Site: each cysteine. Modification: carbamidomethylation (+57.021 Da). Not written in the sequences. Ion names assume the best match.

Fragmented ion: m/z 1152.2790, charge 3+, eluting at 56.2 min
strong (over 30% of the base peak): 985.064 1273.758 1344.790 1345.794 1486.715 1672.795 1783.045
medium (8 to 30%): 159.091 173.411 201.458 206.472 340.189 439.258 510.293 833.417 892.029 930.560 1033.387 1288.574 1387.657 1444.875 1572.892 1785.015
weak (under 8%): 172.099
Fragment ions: 930.560 is y10, 1273.758 is y13, 1344.790 is y14, 1572.892 is y16, 1783.045 is y18, 892.029 is y18(2+), 985.064 is y19(2+), 833.417 is b8, 1288.574 is b13, 1387.657 is b14, 1486.715 is b15, 1672.795 is b16, 340.189 is internal-PLE, 439.258 is internal-PLEV, 510.293 is internal-PLEVA, 159.091 is immonium W, 1345.794 is y14 M+1
Proposed sequence: VVAQQYGSPDGDAVVWPLEVAPFVVSIVGVGATK (0.90)
Mods: none | Elemental formula: C160H248N38O47 | Theoretical neutral mass: 3453.8184 Da | Precursor error: -0.9 ppm | Intensity explained: 86% | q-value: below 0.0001 | Protein: Proline--tRNA ligase (proS, A0A0D8FWE4) | Residues: 446-479 | Organism: Ferrimicrobium acidiphilum | Observed mass: 3453.815 Da | Peptide ends: one end was not made by the enzyme | Residues the ladder does not order: V1-S8, P9-A13, P17-L18, E19-V20, P22-V24, V25-K34

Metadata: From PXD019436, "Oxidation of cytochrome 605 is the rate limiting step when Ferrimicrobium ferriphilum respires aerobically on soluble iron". organism=Ferrimicrobium acidiphilum DSM 19497. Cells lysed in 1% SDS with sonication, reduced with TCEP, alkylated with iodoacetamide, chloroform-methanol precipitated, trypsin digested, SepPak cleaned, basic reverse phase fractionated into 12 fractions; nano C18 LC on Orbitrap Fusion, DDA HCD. Protein cleavage by trypsin. Acquired on Orbitrap Fusion with HCD.